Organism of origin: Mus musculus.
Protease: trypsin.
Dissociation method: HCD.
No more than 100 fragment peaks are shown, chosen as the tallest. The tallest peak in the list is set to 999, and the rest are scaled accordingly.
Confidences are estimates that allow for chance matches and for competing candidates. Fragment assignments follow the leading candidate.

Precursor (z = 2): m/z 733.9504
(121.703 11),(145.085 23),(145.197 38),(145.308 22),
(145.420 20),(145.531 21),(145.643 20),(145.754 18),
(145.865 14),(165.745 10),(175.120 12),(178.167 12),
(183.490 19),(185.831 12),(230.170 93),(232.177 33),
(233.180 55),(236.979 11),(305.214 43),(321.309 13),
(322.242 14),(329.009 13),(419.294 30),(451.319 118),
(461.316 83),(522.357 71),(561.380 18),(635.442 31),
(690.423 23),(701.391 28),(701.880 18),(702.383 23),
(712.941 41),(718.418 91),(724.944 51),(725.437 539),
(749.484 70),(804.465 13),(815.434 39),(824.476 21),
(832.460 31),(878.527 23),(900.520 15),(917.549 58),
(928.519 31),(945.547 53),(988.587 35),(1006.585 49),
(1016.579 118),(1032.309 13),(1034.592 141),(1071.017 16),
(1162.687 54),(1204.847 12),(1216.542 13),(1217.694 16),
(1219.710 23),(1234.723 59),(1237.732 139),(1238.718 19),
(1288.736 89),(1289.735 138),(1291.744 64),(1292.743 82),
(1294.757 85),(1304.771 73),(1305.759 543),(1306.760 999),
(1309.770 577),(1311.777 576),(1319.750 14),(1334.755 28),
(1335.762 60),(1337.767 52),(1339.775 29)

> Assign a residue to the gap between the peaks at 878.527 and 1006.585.
Delta = 128.058; match: glutamine (Q) (residue mass 128.059).

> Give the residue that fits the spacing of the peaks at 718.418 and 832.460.
Delta = 114.042; match: asparagine (N) (residue mass 114.043).

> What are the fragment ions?
451.319 = y1 +K[+304.2071] | 522.357 = y2 +A | 635.442 = y3 +I | 749.484 = y4 +N | 878.527 = y5 +E | 1006.585 = y6 +Q | 461.316 = b1 +[+304.2071]-R | 718.418 = b3 +QE | 832.460 = b4 +N | 945.547 = b5 +I | 1016.579 = b6 +A | 701.391 = b3-NH3 | 815.434 = b4-NH3 | 928.519 = b5-NH3 | 561.380 = a2 | 690.423 = a3 | 804.465 = a4 | 917.549 = a5 | 988.587 = a6 | 724.944 = p-H2O^2 | 725.437 = p-NH3^2 | 305.214 = intact tag

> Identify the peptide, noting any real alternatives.
[+304.2071]-RQENIAK[+304.2071]
Chance of being right: 99%

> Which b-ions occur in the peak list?
b1, b3, b4, b5 and b6.

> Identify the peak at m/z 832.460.
That's b4 at m/z 832.460, in other words the first 4 residues (RQEN), charge 1+.

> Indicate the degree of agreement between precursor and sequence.
m/z (calc) = 733.9504; error = 0.0 ppm.

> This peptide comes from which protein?
Small integral membrane protein 15 (Smim15, Q3UTD9), residues 61 to 67.